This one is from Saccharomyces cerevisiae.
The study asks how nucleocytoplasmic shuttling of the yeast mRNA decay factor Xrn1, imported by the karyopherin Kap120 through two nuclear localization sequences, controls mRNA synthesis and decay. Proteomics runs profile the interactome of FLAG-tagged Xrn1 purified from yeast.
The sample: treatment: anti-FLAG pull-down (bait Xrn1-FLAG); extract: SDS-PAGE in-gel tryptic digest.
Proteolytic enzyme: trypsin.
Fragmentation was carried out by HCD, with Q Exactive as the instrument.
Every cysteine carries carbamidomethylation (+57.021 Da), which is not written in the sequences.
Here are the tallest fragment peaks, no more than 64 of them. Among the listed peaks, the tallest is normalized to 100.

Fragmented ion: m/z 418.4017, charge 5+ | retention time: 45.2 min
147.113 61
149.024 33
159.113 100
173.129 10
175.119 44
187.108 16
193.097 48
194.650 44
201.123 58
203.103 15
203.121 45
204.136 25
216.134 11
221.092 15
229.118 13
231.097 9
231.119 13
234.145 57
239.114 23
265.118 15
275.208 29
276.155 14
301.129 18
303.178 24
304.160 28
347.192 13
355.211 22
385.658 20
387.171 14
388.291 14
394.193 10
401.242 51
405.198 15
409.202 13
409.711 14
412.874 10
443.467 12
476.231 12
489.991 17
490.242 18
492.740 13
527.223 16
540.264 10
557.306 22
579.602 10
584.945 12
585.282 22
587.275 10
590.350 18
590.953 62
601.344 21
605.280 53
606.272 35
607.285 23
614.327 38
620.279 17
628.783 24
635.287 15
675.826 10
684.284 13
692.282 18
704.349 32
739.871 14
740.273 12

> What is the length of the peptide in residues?
Length: 17 residues.

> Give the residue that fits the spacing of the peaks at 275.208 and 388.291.
Spacing 113.083 -> leucine or isoleucine (L/I), residue mass 113.084.

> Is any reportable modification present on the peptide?
No, there is none to report.

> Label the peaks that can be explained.
* 147.113 = y1
* 275.208 = y2
* 388.291 = y3
* 194.650 = y3²⁺
* 590.350 = y5
* 405.198 = y10³⁺
* 675.826 = y11²⁺
* 739.871 = y12²⁺
* 590.953 = y14³⁺

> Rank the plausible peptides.
- MSVYEKHHENDQSDIKK 99%